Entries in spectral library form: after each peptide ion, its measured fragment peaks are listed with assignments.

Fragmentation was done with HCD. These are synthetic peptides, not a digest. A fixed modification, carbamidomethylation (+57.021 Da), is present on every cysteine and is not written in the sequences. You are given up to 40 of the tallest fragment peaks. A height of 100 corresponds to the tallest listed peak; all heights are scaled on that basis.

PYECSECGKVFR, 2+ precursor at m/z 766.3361
175.118 22 y1
180.180 15
197.395 15
233.128 64 a2
261.121 56 b2
322.187 22 y2
390.163 33 b3
421.252 27 y3
571.749 30 y9++
627.271 25 y10-H2O++
636.275 57 y10++
636.666 14
637.711 17
694.221 16
702.316 22
717.811 87 y11++
721.339 21
724.308 31
732.930 16
734.394 18
744.355 21
756.857 21
757.330 88 parent-H2O++
757.836 100 parent-H2O++ M+1
833.021 15
895.441 16 y7
912.733 16
938.439 17
982.472 38 y8
1023.034 15
1142.503 70 y9
1149.876 15
1271.542 64 y10
1352.375 14
1357.566 18
1366.011 14
1390.559 16
1409.725 15
1434.592 26 y11
1466.973 18
Confidence: 0.99